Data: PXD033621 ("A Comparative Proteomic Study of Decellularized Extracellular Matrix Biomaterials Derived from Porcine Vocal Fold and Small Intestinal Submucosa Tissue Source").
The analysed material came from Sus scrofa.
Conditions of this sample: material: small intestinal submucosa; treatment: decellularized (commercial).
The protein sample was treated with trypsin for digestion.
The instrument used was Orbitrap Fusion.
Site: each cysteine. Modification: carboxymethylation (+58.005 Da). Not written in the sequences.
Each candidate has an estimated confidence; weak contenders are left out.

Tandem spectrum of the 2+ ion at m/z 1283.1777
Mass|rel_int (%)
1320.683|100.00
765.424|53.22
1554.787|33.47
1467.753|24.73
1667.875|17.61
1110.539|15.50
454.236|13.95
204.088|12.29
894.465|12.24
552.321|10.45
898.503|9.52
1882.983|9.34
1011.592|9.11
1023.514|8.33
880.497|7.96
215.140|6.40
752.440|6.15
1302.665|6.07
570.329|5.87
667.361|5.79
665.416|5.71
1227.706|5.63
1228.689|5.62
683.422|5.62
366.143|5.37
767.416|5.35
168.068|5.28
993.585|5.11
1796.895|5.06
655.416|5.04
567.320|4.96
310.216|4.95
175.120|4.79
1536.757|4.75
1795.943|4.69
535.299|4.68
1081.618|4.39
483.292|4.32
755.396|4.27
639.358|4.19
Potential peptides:
#1 LTLQGGLSQLSFPLSEEPTLGSYK (confidence 0.99)
Modifications: none | Formula: C116H185N27O38 | Calculated monoisotopic mass: 2564.3374 Da | Explained intensity: 86% | Precursor neutral mass: 2564.341 Da | Order taken from the database: L1-T2, L3-G6, P13-L14, P18-T19, G21-K24
Matched peaks: 215.140 is b2, 310.216 is b3-H2O, 454.236 is y4, 552.321 is b6-H2O, 567.320 is y5, 570.329 is b6, 665.416 is b7-H2O, 683.422 is b7, 752.440 is b8-H2O, 765.424 is y7, 880.497 is b9-H2O, 894.465 is y8, 898.503 is b9, 993.585 is b10-H2O, 1011.592 is b10, 1023.514 is y9, 1081.618 is b11-NH3, 1110.539 is y10, 1227.706 is b12-H2O, 1228.689 is b12-NH3, 1302.665 is y12-H2O, 1320.683 is y12, 1467.753 is y13, 1536.757 is y14-H2O, 1554.787 is y14, 1667.875 is y15, 1795.943 is y16, 1882.983 is y17